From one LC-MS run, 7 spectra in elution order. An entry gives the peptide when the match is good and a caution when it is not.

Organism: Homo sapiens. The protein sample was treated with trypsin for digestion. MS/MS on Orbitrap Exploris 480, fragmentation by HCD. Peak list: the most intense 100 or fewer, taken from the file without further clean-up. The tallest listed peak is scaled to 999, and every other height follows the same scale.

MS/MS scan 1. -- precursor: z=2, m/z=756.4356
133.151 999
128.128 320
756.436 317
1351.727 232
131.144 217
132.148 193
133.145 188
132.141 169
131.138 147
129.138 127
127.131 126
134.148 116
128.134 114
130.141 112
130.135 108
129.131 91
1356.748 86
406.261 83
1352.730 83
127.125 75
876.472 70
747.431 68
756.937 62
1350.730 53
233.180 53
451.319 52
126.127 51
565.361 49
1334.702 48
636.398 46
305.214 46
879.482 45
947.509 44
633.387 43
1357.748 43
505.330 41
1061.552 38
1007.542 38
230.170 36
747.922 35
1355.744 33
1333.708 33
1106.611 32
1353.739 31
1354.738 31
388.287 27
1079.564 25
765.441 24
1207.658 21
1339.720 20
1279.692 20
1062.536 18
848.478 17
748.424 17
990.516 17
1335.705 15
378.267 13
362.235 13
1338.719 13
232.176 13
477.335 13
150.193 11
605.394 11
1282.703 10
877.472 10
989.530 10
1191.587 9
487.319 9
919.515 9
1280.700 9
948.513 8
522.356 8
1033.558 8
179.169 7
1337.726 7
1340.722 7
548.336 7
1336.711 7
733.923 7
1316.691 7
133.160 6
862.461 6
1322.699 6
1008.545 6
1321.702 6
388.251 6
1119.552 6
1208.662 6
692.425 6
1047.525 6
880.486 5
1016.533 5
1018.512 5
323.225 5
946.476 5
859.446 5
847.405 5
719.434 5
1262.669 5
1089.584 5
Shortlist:
1) (tmtpro)-TVQNEANK(tmtpro) 99%
Theoretical neutral mass: 1510.8601 Da
Peak identities: 451.319 y1, 565.361 y2, 636.398 y3, 765.441 y4, 879.482 y5, 1007.542 y6, 1106.611 y7, 406.261 b1, 505.330 b2, 633.387 b3, 747.431 b4, 876.472 b5, 947.509 b6, 1061.552 b7, 548.336 y2-NH3, 862.461 y5-NH3, 989.530 y6-H2O, 990.516 y6-NH3, 1089.584 y7-NH3, 487.319 b2-H2O, 859.446 b5-NH3, 378.267 a1, 477.335 a2, 605.394 a3, 719.434 a4, 848.478 a5, 919.515 a6, 1033.558 a7, 747.922 p-NH3²⁺, 756.436 p²⁺, 305.214 whole tag, 126.127 tag reporter, 127.125 tag reporter, 127.131 tag reporter, 128.128 tag reporter, 128.134 tag reporter, 129.131 tag reporter, 129.138 tag reporter, 130.135 tag reporter, 130.141 tag reporter, 131.138 tag reporter, 131.144 tag reporter, 132.141 tag reporter, 132.148 tag reporter, 133.145 tag reporter, 133.151 tag reporter, 134.148 tag reporter, 748.424 p-NH3²⁺ 13C, 756.937 p²⁺ 13C, 877.472 b5 13C, 880.486 y5 13C, 948.513 b6 13C, 1008.545 y6 13C

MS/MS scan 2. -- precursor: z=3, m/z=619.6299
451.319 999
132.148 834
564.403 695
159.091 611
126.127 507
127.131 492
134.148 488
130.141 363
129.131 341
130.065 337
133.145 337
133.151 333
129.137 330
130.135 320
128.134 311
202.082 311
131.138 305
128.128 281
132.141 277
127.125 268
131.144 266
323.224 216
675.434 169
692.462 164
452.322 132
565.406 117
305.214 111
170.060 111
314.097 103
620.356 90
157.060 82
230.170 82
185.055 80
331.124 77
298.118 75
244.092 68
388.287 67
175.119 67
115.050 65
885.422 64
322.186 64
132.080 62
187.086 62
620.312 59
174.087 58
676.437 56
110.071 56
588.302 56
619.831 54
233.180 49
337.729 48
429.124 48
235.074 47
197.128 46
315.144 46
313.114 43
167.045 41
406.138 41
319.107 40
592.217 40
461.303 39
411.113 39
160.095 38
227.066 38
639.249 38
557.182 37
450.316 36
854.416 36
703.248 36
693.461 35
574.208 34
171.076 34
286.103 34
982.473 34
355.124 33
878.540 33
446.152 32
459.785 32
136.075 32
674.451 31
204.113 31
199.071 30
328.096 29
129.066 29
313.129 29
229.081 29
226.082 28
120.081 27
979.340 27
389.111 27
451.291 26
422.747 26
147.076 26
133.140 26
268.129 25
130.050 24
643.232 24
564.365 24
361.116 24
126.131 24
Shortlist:
1) SNEDQSM(ox)GNWQIK(tmtpro) 99%
Theoretical neutral mass: 1855.8695 Da
Peak identities: 451.319 y1, 564.403 y2, 692.462 y3, 878.540 y4, 885.422 y12²⁺, 202.082 b2, 331.124 b3, 446.152 b4, 574.208 b5, 979.340 b9, 674.451 y3-H2O, 675.434 y3-NH3, 185.055 b2-NH3, 313.114 b3-H2O, 314.097 b3-NH3, 429.124 b4-NH3, 557.182 b5-NH3, 643.232 b6-H2O, 174.087 a2, 226.082 internal-NE-H2O, 235.074 internal-SM(ox), 244.092 internal-NE, 315.144 internal-WQ, 319.107 internal-M(ox)GN, 406.138 internal-SM(ox)GN, 159.091 imm W, 305.214 whole tag, 126.127 tag reporter, 126.131 tag reporter, 127.125 tag reporter, 127.131 tag reporter, 128.128 tag reporter, 128.134 tag reporter, 129.131 tag reporter, 129.137 tag reporter, 130.135 tag reporter, 130.141 tag reporter, 131.138 tag reporter, 131.144 tag reporter, 132.141 tag reporter, 132.148 tag reporter, 133.140 tag reporter, 133.145 tag reporter, 133.151 tag reporter, 134.148 tag reporter, 160.095 imm W 13C, 452.322 y1 13C, 565.406 y2 13C, 676.437 y3-NH3 13C, 693.461 y3 13C

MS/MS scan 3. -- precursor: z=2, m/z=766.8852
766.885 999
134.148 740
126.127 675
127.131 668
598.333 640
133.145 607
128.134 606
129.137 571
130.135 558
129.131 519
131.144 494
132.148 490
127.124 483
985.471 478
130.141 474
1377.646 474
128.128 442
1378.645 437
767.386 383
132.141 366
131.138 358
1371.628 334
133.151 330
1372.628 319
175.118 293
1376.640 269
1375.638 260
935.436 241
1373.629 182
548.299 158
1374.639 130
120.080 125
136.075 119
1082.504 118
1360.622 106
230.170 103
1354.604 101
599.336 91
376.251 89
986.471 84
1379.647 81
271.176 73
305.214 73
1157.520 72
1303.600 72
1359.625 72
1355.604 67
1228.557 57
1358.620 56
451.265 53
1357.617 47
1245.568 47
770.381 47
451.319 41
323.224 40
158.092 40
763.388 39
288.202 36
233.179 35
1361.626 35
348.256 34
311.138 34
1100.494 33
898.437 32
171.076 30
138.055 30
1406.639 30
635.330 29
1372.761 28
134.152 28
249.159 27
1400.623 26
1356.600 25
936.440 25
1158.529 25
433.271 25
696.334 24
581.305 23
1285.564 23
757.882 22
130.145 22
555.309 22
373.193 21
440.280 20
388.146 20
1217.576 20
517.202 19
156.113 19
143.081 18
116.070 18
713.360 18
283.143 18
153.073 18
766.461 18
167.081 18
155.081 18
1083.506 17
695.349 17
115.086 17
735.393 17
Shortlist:
1) (tmtpro)-AGN(deam)SQGDFYIR 99%
Theoretical neutral mass: 1531.7592 Da
Peak identities: 175.118 y1, 288.202 y2, 451.265 y3, 598.333 y4, 713.360 y5, 770.381 y6, 898.437 y7, 985.471 y8, 1100.494 y9, 1157.520 y10, 376.251 b1, 433.271 b2, 548.299 b3, 635.330 b4, 763.388 b5, 935.436 b7, 1082.504 b8, 1245.568 b9, 158.092 y1-NH3, 271.176 y2-NH3, 581.305 y4-NH3, 695.349 y5-H2O, 696.334 y5-NH3, 348.256 a1, 735.393 a5, 1217.576 a9, 757.882 p-H2O²⁺, 766.885 p²⁺, 283.143 internal-FY-CO, 311.138 internal-FY, 388.146 internal-GN(deam)SQ, 120.080 imm F, 136.075 imm Y, 305.214 whole tag, 126.127 tag reporter, 127.124 tag reporter, 127.131 tag reporter, 128.128 tag reporter, 128.134 tag reporter, 129.131 tag reporter, 129.137 tag reporter, 130.135 tag reporter, 130.141 tag reporter, 130.145 tag reporter, 131.138 tag reporter, 131.144 tag reporter, 132.141 tag reporter, 132.148 tag reporter, 133.145 tag reporter, 133.151 tag reporter, 134.148 tag reporter, 134.152 tag reporter, 599.336 y4 13C, 767.386 p²⁺ 13C, 936.440 b7 13C, 986.471 y8 13C, 1083.506 b8 13C, 1158.529 y10 13C

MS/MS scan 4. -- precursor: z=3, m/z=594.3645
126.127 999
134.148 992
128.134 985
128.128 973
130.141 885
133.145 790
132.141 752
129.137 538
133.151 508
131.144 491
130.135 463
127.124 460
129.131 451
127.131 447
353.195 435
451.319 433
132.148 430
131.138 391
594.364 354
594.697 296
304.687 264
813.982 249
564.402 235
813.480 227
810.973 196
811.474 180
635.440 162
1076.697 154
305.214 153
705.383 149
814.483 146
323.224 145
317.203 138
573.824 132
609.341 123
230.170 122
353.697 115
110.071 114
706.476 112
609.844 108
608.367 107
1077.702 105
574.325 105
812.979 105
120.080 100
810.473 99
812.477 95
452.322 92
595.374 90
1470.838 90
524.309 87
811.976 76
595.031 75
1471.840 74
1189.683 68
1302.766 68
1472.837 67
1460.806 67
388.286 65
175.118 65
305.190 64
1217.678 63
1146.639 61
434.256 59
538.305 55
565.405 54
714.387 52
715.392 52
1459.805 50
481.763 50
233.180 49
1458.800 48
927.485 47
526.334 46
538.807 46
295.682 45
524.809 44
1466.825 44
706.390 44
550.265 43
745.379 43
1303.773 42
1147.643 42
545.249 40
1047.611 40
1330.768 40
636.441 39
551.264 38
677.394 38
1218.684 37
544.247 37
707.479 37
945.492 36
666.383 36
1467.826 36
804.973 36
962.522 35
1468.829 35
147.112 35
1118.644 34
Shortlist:
1) (tmtpro)-ERN(deam)GLSLAALK(tmtpro) 99%
Theoretical neutral mass: 1780.0704 Da
Peak identities: 451.319 y1, 564.402 y2, 635.440 y3, 706.476 y4, 1076.697 y8, 434.256 b1, 295.682 b2²⁺, 705.383 b3, 353.195 b3²⁺, 962.522 b6, 481.763 b6²⁺, 538.305 b7²⁺, 1146.639 b8, 573.824 b8²⁺, 1217.678 b9, 609.341 b9²⁺, 1330.768 b10, 745.379 b4-NH3, 945.492 b6-NH3, 677.394 a3, 1118.644 a8, 1189.683 a9, 1302.766 a10, 594.364 p³⁺, 305.214 whole tag, 126.127 tag reporter, 127.124 tag reporter, 127.131 tag reporter, 128.128 tag reporter, 128.134 tag reporter, 129.131 tag reporter, 129.137 tag reporter, 130.135 tag reporter, 130.141 tag reporter, 131.138 tag reporter, 131.144 tag reporter, 132.141 tag reporter, 132.148 tag reporter, 133.145 tag reporter, 133.151 tag reporter, 134.148 tag reporter, 353.697 b3²⁺ 13C, 452.322 y1 13C, 538.807 b7²⁺ 13C, 565.405 y2 13C, 574.325 b8²⁺ 13C, 594.697 p³⁺ 13C, 595.031 p³⁺ 13C2, 609.844 b9²⁺ 13C, 636.441 y3 13C, 706.390 b3 13C, 707.479 y4 13C, 1077.702 y8 13C, 1147.643 b8 13C, 1218.684 b9 13C, 1303.773 a10 13C

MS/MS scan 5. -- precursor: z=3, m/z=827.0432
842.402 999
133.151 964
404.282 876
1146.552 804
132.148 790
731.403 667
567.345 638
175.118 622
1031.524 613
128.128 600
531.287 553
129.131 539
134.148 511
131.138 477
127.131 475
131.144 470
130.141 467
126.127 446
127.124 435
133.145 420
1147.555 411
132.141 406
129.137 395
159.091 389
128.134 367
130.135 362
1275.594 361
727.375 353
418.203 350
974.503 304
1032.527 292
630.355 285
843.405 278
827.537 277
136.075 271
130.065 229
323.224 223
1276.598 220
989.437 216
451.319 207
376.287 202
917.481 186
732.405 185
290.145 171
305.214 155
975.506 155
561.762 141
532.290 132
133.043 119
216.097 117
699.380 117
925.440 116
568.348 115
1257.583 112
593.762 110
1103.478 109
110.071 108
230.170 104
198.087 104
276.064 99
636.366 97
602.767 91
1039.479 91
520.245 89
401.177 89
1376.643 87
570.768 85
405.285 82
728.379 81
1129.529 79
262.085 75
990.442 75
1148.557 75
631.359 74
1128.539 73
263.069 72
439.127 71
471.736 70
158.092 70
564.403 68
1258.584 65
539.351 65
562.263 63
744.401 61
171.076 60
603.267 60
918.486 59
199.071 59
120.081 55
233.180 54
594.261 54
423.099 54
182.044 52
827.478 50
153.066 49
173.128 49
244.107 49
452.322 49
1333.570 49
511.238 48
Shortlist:
1) (tmtpro)-VYC(cam)DM(ox)NTEN(deam)GGWTVIQN(deam)R 99%
Theoretical neutral mass: 2478.1116 Da
Peak identities: 175.118 y1, 290.145 y2, 418.203 y3, 531.287 y4, 630.355 y5, 731.403 y6, 917.481 y7, 974.503 y8, 1031.524 y9, 1146.552 y10, 1275.594 y11, 1376.643 y12, 404.282 b1, 567.345 b2, 727.375 b3, 842.402 b4, 989.437 b5, 1103.478 b6, 1333.570 b8, 158.092 y1-NH3, 401.177 y3-NH3, 1128.539 y10-H2O, 1129.529 y10-NH3, 1257.583 y11-H2O, 925.440 b5-CH4SO, 1039.479 b6-CH4SO, 376.287 a1, 539.351 a2, 699.380 a3, 198.087 internal-NT-H2O, 216.097 internal-NT, 244.107 internal-GW, 262.085 internal-M(ox)N, 263.069 internal-DM(ox), 276.064 internal-C(cam)D, 423.099 internal-C(cam)DM(ox), 439.127 internal-YC(cam)D, 133.043 imm C(cam), 136.075 imm Y, 159.091 imm W, 305.214 whole tag, 126.127 tag reporter, 127.124 tag reporter, 127.131 tag reporter, 128.128 tag reporter, 128.134 tag reporter, 129.131 tag reporter, 129.137 tag reporter, 130.135 tag reporter, 130.141 tag reporter, 131.138 tag reporter, 131.144 tag reporter, 132.141 tag reporter, 132.148 tag reporter, 133.145 tag reporter, 133.151 tag reporter, 134.148 tag reporter, 405.285 b1 13C, 532.290 y4 13C, 568.348 b2 13C, 631.359 y5 13C, 728.379 b3 13C, 732.405 y6 13C, 843.405 b4 13C, 918.486 y7 13C, 975.506 y8 13C, 990.442 b5 13C, 1032.527 y9 13C, 1147.555 y10 13C, 1148.557 y10 13C2, 1258.584 y11-H2O 13C, 1276.598 y11 13C

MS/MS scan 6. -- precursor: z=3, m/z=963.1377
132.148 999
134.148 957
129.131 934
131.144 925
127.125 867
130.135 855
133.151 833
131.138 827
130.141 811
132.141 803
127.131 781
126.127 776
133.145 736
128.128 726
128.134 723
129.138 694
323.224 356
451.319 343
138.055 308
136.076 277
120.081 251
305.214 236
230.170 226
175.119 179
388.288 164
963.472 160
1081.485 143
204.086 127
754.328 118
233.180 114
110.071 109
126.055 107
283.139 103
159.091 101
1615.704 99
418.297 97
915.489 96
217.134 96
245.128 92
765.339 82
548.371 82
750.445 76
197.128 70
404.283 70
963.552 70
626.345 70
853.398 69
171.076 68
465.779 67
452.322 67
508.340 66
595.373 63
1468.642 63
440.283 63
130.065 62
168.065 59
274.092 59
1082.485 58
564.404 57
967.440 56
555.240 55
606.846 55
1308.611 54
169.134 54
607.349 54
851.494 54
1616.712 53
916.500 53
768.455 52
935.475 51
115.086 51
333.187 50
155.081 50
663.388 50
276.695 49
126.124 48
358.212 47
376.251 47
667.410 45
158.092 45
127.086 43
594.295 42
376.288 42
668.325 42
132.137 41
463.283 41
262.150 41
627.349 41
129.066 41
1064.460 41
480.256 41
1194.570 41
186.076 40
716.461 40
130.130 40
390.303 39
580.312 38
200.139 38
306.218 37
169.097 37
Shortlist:
1) K(tmtpro)FSTM(ox)PFLFC(cam)NINNVC(cam)NFASR 75%
2) (tmtpro)-KFSTM(ox)PFLFC(cam)NINNVC(cam)NFASR 20%
Peak identities under the best match: 175.119 y1, 262.150 y2, 333.187 y3, 480.256 y4, 594.295 y5, 754.328 y6, 853.398 y7, 967.440 y8, 1081.485 y9, 1194.570 y10, 1308.611 y11, 1468.642 y12, 1615.704 y13, 667.410 b3, 768.455 b4, 915.489 b5, 580.312 b7²⁺, 158.092 y1-NH3, 1064.460 y9-NH3, 750.445 b4-H2O, 851.494 b5-CH4SO, 358.212 internal-PFL, 120.081 imm F, 305.214 whole tag, 126.124 tag reporter, 126.127 tag reporter, 127.125 tag reporter, 127.131 tag reporter, 128.128 tag reporter, 128.134 tag reporter, 129.131 tag reporter, 129.138 tag reporter, 130.130 tag reporter, 130.135 tag reporter, 130.141 tag reporter, 131.138 tag reporter, 131.144 tag reporter, 132.137 tag reporter, 132.141 tag reporter, 132.148 tag reporter, 133.145 tag reporter, 133.151 tag reporter, 134.148 tag reporter, 306.218 whole tag 13C, 916.500 b5 13C, 1082.485 y9 13C, 1616.712 y13 13C

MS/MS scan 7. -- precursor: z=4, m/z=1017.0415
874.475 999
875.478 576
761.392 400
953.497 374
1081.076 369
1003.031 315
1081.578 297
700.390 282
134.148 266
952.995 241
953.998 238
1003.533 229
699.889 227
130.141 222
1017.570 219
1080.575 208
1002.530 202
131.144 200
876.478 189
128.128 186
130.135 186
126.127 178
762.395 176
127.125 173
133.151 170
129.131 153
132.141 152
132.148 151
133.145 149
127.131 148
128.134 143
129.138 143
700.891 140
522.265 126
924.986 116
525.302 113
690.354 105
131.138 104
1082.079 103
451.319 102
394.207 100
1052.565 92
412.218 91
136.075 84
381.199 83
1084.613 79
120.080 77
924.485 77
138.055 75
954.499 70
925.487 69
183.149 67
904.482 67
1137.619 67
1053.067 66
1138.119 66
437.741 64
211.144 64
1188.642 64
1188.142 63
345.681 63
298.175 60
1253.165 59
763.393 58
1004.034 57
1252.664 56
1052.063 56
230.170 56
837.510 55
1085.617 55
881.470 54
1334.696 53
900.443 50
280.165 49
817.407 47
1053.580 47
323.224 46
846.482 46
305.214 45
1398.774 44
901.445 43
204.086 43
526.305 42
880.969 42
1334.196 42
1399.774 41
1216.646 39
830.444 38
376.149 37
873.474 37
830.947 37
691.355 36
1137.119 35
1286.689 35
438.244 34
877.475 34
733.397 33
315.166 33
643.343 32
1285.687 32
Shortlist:
1) (tmtpro)-GC(cam)PAALPLSNLYETLGVVGSTTTQLYTDRTEK(tmtpro) picked at isotope +1 99%
Theoretical neutral mass: 4063.1433 Da
Peak identities: 451.319 y1, 837.510 y4, 1216.646 y7, 830.444 y11²⁺, 880.969 y12²⁺, 924.485 y13²⁺, 952.995 y14²⁺, 1002.530 y15²⁺, 1052.063 y16²⁺, 1080.575 y17²⁺, 1137.119 y18²⁺, 522.265 b2, 690.354 b4, 761.392 b5, 874.475 b6, 1084.613 b8, 1285.687 b10, 1398.774 b11, 733.397 a5, 846.482 a6, 183.149 internal-LP-CO, 211.144 internal-LP, 280.165 internal-PLS-H2O, 298.175 internal-PLS, 315.166 internal-LSN, 412.218 internal-PLSN, 525.302 internal-PLSNL, 136.075 imm Y, 305.214 whole tag, 126.127 tag reporter, 127.125 tag reporter, 127.131 tag reporter, 128.128 tag reporter, 128.134 tag reporter, 129.131 tag reporter, 129.138 tag reporter, 130.135 tag reporter, 130.141 tag reporter, 131.138 tag reporter, 131.144 tag reporter, 132.141 tag reporter, 132.148 tag reporter, 133.145 tag reporter, 133.151 tag reporter, 134.148 tag reporter, 526.305 internal-PLSNL 13C, 691.355 b4 13C, 762.395 b5 13C, 763.393 b5 13C2, 830.947 y11²⁺ 13C, 875.478 b6 13C, 876.478 b6 13C2, 877.475 b6 13C3, 881.470 y12²⁺ 13C, 924.986 y13²⁺ 13C, 925.487 y13²⁺ 13C2, 953.497 y14²⁺ 13C, 953.998 y14²⁺ 13C2, 954.499 y14²⁺ 13C3, 1003.031 y15²⁺ 13C, 1003.533 y15²⁺ 13C2, 1004.034 y15²⁺ 13C3, 1052.565 y16²⁺ 13C, 1053.067 y16²⁺ 13C2, 1081.076 y17²⁺ 13C, 1081.578 y17²⁺ 13C2, 1082.079 y17²⁺ 13C3, 1085.617 b8 13C, 1137.619 y18²⁺ 13C, 1138.119 y18²⁺ 13C2, 1286.689 b10 13C, 1399.774 b11 13C